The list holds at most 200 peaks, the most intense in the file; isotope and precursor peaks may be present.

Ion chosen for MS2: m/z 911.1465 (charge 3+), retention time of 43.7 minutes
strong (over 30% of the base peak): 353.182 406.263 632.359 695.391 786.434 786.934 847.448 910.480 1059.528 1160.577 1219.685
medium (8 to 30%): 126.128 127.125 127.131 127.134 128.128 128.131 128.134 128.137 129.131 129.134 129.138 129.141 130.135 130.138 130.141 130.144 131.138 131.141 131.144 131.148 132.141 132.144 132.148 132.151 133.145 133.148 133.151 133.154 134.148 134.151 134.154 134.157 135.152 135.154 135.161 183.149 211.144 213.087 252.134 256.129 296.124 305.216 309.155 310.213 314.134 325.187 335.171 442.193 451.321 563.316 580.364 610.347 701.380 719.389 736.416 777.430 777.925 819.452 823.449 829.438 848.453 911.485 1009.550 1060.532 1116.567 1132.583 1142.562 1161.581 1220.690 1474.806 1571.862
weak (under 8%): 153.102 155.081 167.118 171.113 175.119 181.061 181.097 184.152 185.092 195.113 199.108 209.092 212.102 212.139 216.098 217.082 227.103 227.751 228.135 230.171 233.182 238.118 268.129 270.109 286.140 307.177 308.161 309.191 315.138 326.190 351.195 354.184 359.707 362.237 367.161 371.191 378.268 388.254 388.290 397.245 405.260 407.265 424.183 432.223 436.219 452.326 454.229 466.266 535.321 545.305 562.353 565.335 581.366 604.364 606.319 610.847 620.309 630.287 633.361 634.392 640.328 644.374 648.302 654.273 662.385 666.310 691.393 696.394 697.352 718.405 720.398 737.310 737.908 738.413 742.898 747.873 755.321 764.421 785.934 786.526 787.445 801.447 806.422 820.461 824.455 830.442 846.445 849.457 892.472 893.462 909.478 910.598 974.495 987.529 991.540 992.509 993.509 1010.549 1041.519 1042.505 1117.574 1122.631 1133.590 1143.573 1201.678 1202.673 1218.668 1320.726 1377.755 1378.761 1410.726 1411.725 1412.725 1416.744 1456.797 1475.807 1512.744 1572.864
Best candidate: [+304.2071]-TPESQPDTPPGTPLVSQDEK[+304.2071]
Posterior probability: 99%
Mods: a TMTpro tag on the N-terminus and a TMTpro tag on K20 | Mass error: -1.2 ppm | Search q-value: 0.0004 | Stretches of unproven order: P2-E3, P6-D7, V15-S16
Annotated peaks: [(451.321, "y1+"), (580.364, "y2+"), (695.391, "y3+"), (823.449, "y4+"), (1009.550, "y6+"), (1122.631, "y7+"), (1219.685, "y8+"), (610.347, "y8++"), (1320.726, "y9+"), (1377.755, "y10+"), (1474.806, "y11+"), (737.908, "y11++"), (1571.862, "y12+"), (786.434, "y12++"), (406.263, "b1+"), (632.359, "b3+"), (719.389, "b4+"), (847.448, "b5+"), (1059.528, "b7+"), (1160.577, "b8+"), (1512.744, "b12+"), (562.353, "y2-H2O+"), (806.422, "y4-NH3+"), (892.472, "y5-H2O+"), (893.462, "y5-NH3+"), (991.540, "y6-H2O+"), (1201.678, "y8-H2O+"), (1456.797, "y11-H2O+"), (777.430, "y12-H2O++"), (701.380, "b4-H2O+"), (829.438, "b5-H2O+"), (1041.519, "b7-H2O+"), (1042.505, "b7-NH3+"), (1142.562, "b8-H2O+"), (378.268, "a1+"), (604.364, "a3+"), (691.393, "a4+"), (819.452, "a5+"), (1132.583, "a8+"), (155.081, "PG internal"), (167.118, "PP-CO internal"), (171.113, "TP-CO internal"), (181.097, "TP-H2O internal"), (183.149, "PL-CO internal"), (185.092, "PD-CO internal"), (195.113, "PP internal"), (199.108, "TP internal"), (209.092, "PE-H2O internal"), (211.144, "PL internal"), (213.087, "PD internal"), (216.098, "SQ internal"), (217.082, "ES internal"), (227.103, "PE internal"), (238.118, "PGT-H2O internal"), (252.134, "PPG internal"), (256.129, "PGT internal"), (296.124, "PES-H2O internal"), (310.213, "PLV internal"), (314.134, "PES internal"), (353.182, "TPPG internal"), (397.245, "PLVS internal"), (442.193, "PESQ internal"), (466.266, "PGTPL internal"), (563.316, "PPGTPL internal"), (565.335, "PGTPLV internal"), (640.328, "PLVSQD internal"), (654.273, "PESQPD internal"), (305.216, "tag ion"), (126.128, "reporter ion"), (127.125, "reporter ion"), (127.131, "reporter ion"), (127.134, "reporter ion"), (128.128, "reporter ion"), (128.131, "reporter ion"), (128.134, "reporter ion"), (128.137, "reporter ion"), (129.131, "reporter ion"), (129.134, "reporter ion"), (129.138, "reporter ion"), (129.141, "reporter ion"), (130.135, "reporter ion"), (130.138, "reporter ion"), (130.141, "reporter ion"), (130.144, "reporter ion"), (131.138, "reporter ion"), (131.141, "reporter ion"), (131.144, "reporter ion"), (131.148, "reporter ion"), (132.141, "reporter ion"), (132.144, "reporter ion"), (132.148, "reporter ion"), (132.151, "reporter ion"), (133.145, "reporter ion"), (133.148, "reporter ion"), (133.151, "reporter ion"), (133.154, "reporter ion"), (134.148, "reporter ion"), (134.151, "reporter ion"), (134.154, "reporter ion"), (134.157, "reporter ion"), (135.152, "reporter ion"), (135.154, "reporter ion"), (135.161, "reporter ion"), (184.152, "PL-CO internal isotope"), (315.138, "PES internal isotope"), (354.184, "TPPG internal isotope"), (407.265, "b1+ isotope"), (452.326, "y1+ isotope"), (581.366, "y2+ isotope"), (610.847, "y8++ isotope"), (633.361, "b3+ isotope"), (696.394, "y3+ isotope"), (720.398, "b4+ isotope"), (738.413, "y11++ isotope"), (777.925, "y12-H2O++ isotope"), (786.934, "y12++ isotope"), (820.461, "a5+ isotope"), (824.455, "y4+ isotope"), (830.442, "b5-H2O+ isotope"), (848.453, "b5+ isotope"), (849.457, "b5+ 2nd isotope"), (1010.549, "y6+ isotope"), (1060.532, "b7+ isotope"), (1133.590, "a8+ isotope"), (1143.573, "b8-H2O+ isotope"), (1161.581, "b8+ isotope"), (1202.673, "y8-H2O+ isotope"), (1220.690, "y8+ isotope"), (1378.761, "y10+ isotope"), (1475.807, "y11+ isotope"), (1572.864, "y12+ isotope")]

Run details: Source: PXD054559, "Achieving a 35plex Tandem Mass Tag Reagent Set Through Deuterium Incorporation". Species: Homo sapiens. Sample details: material: cells. Digestion: trypsin. The fragments were produced by HCD.